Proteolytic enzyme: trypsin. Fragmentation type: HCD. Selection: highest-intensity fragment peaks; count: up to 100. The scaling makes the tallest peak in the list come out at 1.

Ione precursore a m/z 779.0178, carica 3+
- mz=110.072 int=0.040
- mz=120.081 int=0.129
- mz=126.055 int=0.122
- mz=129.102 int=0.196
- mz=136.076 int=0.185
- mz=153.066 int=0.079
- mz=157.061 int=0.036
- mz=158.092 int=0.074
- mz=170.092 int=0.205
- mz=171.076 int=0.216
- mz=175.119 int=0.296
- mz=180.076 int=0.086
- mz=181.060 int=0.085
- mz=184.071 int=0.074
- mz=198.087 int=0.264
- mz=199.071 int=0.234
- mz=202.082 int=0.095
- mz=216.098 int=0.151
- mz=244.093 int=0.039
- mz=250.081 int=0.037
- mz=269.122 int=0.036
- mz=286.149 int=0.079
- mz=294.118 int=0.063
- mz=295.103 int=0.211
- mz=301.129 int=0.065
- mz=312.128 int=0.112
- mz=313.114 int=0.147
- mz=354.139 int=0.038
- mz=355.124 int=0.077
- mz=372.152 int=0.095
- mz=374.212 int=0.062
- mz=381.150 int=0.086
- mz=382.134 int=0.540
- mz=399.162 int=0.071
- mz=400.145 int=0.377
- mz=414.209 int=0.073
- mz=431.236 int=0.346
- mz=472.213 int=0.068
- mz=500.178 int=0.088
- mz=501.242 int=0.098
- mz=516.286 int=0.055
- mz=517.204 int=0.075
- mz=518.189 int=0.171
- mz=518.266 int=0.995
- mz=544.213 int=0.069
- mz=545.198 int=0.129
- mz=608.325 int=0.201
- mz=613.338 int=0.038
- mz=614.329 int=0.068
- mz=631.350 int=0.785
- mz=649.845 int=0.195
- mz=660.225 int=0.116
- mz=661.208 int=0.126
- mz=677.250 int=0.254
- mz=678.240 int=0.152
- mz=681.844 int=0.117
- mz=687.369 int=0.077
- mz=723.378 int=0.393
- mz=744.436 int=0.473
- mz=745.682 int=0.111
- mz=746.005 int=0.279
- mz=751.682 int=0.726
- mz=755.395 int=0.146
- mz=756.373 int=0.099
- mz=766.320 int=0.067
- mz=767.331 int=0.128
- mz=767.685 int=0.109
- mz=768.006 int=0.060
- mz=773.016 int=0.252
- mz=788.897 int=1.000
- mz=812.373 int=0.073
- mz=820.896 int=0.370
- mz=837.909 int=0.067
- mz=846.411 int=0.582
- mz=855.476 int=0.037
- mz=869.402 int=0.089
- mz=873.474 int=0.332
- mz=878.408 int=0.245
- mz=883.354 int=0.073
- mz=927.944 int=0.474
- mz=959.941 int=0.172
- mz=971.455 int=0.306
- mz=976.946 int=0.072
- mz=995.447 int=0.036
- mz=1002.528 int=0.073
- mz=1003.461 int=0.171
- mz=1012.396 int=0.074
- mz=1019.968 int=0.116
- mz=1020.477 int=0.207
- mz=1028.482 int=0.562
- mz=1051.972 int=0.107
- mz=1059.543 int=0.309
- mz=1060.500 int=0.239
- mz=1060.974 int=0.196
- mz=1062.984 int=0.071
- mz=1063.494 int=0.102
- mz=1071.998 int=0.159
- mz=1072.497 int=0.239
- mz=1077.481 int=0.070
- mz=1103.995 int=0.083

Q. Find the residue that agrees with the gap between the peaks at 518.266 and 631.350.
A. The residue matching the gap of 113.084 is leucine or isoleucine (L/I), residue mass 113.084.

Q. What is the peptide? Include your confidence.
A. {"QSNSYDMFM[Oxidation]RGEEILSGAQR": 0.90, "QSNSYDM[Oxidation]FMRGEEILSGAQR": 0.10}
Positional isomers that this scan does not fully resolve.

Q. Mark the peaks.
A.
mz,ion
120.081,imm. F
136.076,imm. Y
158.092,y(1)-NH3
175.119,y(1)
184.071,SN-H2O internal
198.087,b(2)-H2O
199.071,b(2)-NH3
202.082,SN internal
216.098,b(2)
286.149,y(2)-NH3
312.128,b(3)-H2O
313.114,b(3)-NH3
374.212,y(3)
399.162,b(4)-H2O
400.145,b(4)-NH3
414.209,y(4)-NH3
431.236,y(4)
472.213,RGEE internal
501.242,y(5)-NH3
518.266,y(5)
608.325,y(11)++
613.338,y(6)-H2O
614.329,y(6)-NH3
631.350,y(6)
649.845,y(12)-CH4SO++
677.250,b(6)-H2O
678.240,b(6)-NH3
681.844,y(12)++
744.436,y(7)
773.016,p-H2O+++
788.897,y(14)-CH4SO++
820.896,y(14)++
846.411,y(15)-CH4SO++
855.476,y(8)-H2O
869.402,y(15)-H2O++
873.474,y(8)
878.408,y(15)++
927.944,y(16)-CH4SO++
959.941,y(16)++
971.455,y(17)-CH4SO++
1002.528,y(9)
1003.461,y(17)++
1051.972,y(18)-NH3++
1059.543,y(10)
1071.998,y(19)-CH4SO++
1072.497,y(19)-CH4SO++ M+1
1103.995,y(19)++

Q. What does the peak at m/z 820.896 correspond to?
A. Ion: y(14)++. m/z: 820.896. Corresponds to the last 14 residues (MFMRGEEILSGAQR), charge 2+.

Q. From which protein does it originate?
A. Aspartate--tRNA ligase, cytoplasmic (DARS1, P14868), residues 412 to 431.